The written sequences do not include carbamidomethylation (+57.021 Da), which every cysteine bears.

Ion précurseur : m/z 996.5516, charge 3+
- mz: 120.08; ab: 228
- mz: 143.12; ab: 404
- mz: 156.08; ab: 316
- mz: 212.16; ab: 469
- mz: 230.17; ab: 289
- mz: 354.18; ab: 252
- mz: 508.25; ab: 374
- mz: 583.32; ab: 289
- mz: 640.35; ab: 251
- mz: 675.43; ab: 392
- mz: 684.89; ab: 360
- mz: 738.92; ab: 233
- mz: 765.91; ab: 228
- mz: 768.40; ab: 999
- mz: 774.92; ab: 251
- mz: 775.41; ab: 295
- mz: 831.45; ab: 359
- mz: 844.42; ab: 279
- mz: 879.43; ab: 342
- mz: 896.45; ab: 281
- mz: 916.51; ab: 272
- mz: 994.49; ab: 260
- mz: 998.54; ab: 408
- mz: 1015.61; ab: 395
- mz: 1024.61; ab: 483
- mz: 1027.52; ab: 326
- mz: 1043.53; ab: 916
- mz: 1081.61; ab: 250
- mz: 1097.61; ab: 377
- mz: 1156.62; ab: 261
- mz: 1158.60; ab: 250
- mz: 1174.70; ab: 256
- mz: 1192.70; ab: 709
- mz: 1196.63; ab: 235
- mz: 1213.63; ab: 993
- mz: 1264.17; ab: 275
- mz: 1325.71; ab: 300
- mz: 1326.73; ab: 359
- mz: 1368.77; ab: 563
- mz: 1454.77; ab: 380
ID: [Acetyl]-EIQKLIKEPAPDSGLLGLFQGQNSLLH [85%]
Mods: acetylation on the N-terminus | Monoisotopic mass: 2986.6128 Da | Error: +6.8 ppm | Organism: Homo sapiens | Observed mass: 2986.633 Da | Residues the ladder does not order: E1-E8, P9-A10, P11-G14, G21-Q22, N23-L26
Peak annotations: {"156.08": "y1", "583.32": "y5", "768.40": "y7", "896.45": "y8", "1043.53": "y9", "1156.62": "y10", "1213.63": "y11", "1326.73": "y12", "1024.61": "b8", "1192.70": "b10", "774.92": "b14²⁺", "831.45": "b15²⁺", "916.51": "b17²⁺", "879.43": "y8-NH3", "1196.63": "y11-NH3", "1174.70": "b10-H2O", "765.91": "b14-H2O²⁺", "120.08": "imm(F)"}

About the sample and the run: The sample originates from Homo sapiens. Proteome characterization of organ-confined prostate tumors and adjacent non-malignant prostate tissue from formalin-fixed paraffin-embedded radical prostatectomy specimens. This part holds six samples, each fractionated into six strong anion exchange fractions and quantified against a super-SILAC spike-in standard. For these spectra the fragmentation method was HCD.